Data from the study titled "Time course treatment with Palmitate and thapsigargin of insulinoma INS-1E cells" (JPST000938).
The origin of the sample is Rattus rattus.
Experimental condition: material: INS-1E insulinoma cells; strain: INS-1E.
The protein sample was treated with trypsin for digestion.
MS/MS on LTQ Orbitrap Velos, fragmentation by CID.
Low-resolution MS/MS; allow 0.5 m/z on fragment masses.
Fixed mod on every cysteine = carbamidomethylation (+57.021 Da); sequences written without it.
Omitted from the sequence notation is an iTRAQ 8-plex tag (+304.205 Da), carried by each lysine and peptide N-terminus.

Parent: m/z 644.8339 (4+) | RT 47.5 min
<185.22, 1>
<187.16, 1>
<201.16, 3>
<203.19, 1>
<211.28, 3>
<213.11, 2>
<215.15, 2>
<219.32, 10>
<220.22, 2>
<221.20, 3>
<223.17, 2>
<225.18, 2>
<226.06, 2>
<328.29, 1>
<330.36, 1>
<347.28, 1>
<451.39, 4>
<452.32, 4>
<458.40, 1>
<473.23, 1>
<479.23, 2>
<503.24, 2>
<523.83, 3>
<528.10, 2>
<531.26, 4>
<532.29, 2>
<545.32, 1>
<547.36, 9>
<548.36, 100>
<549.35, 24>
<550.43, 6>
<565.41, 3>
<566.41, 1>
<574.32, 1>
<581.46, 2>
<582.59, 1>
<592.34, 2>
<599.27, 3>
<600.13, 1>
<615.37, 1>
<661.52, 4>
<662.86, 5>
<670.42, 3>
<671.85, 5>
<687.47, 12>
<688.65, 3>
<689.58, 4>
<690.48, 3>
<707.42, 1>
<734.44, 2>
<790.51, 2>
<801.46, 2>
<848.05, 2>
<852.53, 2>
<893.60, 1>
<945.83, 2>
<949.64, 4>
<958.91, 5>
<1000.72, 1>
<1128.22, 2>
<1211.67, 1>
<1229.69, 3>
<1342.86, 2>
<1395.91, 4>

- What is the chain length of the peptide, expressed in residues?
  Residues: 17.

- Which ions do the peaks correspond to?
  451.39 = y1+, 548.36 = y2+, 661.52 = y3+, 565.41 = b2+, 852.53 = b5+, 1229.69 = b8+, 671.85 = b9++, 547.36 = b2-H2O+, 662.86 = b9-H2O++, 549.35 = y2+ iso1, 566.41 = b2+ iso1

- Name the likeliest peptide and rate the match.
    FLDGDEM[+15.9949]TLADCNLLPK (99%)

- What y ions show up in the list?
  y1, y2 and y3.

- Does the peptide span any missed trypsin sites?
  None were missed.

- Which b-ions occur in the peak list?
  b2, b5, b8 and b9.